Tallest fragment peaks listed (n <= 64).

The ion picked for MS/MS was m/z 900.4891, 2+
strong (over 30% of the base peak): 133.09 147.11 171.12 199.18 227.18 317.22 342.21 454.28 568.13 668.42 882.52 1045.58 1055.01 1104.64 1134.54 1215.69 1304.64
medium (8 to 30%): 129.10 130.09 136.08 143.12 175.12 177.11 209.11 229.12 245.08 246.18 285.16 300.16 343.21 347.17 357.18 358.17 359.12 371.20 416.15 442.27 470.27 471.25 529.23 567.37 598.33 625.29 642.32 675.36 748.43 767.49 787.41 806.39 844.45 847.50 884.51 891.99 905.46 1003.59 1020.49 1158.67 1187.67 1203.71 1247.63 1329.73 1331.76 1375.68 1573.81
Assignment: ILDENGLYDVTIHAVK (confidence 0.90)
PTMs: none | Calculated mass: 1798.9465 Da | Error: +9.5 ppm | Intensity explained: 58% | Bond coverage: 14 of 15 | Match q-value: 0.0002
Fragment annotation:
199.18,a(2)
1045.58,y(9)
454.28,y(4)
227.18,b(2)
342.21,b(3)
882.52,y(8)
1215.69,y(11)
668.42,y(6)
147.11,y(1)
317.22,y(3)
625.29,b(6)-17
1329.73,y(12)
767.49,y(7)
245.08,internal DE
1573.81,y(14)
1158.67,y(10)
246.18,y(2)
642.32,b(6)
416.15,internal DENG
787.41,y(14)(2+)
359.12,internal DEN
129.10,y(1)-18
891.99,prec-17(2+)
567.37,y(5)
136.08,imm Y
471.25,b(4)
358.17,internal LDE
130.09,y(1)-17
285.16,internal NGL
229.12,internal LD
209.11,internal HA
Probable co-eluting peptide: VAEGLQVTGVVTSIQTAK (2+, m/z 901.01): b(2) 171.12, b(3) 300.16, b(4) 357.18, b(5) 470.27, b(6) 598.33, y(7) 748.43, y(8) 847.50, y(10) 1003.59, y(11) 1104.64, y(12) 1203.71

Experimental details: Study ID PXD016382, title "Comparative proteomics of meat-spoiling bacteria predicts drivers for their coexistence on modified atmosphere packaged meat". Sample details: material: bacterial cells; medium: meat simulation medium; time: exponential growth phase. Cleavage enzyme: trypsin. Fragment spectra were generated by HCD and measured on Q Exactive HF-X.